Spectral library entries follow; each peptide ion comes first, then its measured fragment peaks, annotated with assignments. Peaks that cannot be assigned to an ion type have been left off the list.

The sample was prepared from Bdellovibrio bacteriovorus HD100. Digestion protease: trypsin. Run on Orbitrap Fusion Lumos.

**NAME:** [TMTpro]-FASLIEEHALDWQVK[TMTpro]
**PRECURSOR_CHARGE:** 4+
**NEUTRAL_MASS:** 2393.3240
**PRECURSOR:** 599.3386
* moz=110.071, i=14, annotation=Imm-H
* moz=159.091, i=36, annotation=Imm-W
* moz=267.108, i=3, annotation=int(EH)
* moz=305.214, i=6, annotation=whole tag
* moz=396.151, i=4, annotation=int(EEH)
* moz=437.213, i=9, annotation=int(HALD)
* moz=451.320, i=100, annotation=y1
* moz=452.283, i=9, annotation=b1
* moz=467.187, i=4, annotation=int(EEHA)
* moz=523.320, i=9, annotation=b2
* moz=550.388, i=61, annotation=y2
* moz=592.341, i=12, annotation=b3-H2O
* moz=610.352, i=21, annotation=b3
* moz=616.335, i=36, annotation=b8^2
* moz=651.853, i=36, annotation=b9^2
* moz=661.421, i=12, annotation=y3-NH3
* moz=705.426, i=5, annotation=b4-H2O
* moz=708.396, i=15, annotation=b10^2
* moz=723.435, i=27, annotation=b4
* moz=756.901, i=4, annotation=b11-H2O^2
* moz=765.909, i=80, annotation=b11^2
* moz=836.522, i=11, annotation=b5
* moz=858.949, i=5, annotation=b12^2
* moz=965.563, i=12, annotation=b6
* moz=1094.605, i=25, annotation=b7
ID confidence: secure